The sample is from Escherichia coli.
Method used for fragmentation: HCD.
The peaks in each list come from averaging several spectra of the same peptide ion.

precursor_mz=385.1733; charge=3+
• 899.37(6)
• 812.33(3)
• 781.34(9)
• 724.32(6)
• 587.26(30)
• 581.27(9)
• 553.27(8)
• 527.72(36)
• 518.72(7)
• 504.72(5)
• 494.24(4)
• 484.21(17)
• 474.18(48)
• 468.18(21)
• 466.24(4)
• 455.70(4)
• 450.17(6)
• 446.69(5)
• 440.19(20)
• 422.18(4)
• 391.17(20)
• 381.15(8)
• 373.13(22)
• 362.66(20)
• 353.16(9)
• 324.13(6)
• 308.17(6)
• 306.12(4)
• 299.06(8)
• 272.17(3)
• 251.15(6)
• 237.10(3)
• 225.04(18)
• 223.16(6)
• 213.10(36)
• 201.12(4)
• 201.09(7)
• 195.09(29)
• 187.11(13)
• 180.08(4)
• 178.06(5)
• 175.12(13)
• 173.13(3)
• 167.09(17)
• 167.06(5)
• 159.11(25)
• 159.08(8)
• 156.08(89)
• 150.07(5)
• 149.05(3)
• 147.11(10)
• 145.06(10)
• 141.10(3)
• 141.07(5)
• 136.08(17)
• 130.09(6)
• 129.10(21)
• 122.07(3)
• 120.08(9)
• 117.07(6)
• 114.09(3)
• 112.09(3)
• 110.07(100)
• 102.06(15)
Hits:
  VSGEGHITC(+57.02)GH (firm, 99%)
Modifications: carbamidomethylation on C9 | Calculated mass: 1152.4982 Da | Matched intensity: 67% | From protein: L-threonine 3-dehydrogenase (tdh, P07913) | Position in protein: 85-95 | Stretches of unproven order: none
Fragment annotation:
ion	m/z
immonium E	102.06
immonium H	110.07
int(SG-CO)	117.07
int(SG)	145.06
y1	156.08
a2	159.11
b2	187.11
y2-H2O	195.09
y2	213.10
int(HI-CO)	223.16
int(HI)	251.15
int(EGH-H2O)	306.12
int(GHI)	308.17
int(EGH)	324.13
y6++	362.66
y3	373.13
int(GEGH)	381.15
y7++	391.17
y8-H2O++	446.69
y8++	455.70
y4	474.18
y9++	484.21
y10-H2O++	518.72
y10++	527.72
y5	587.26
y6	724.32
y7	781.34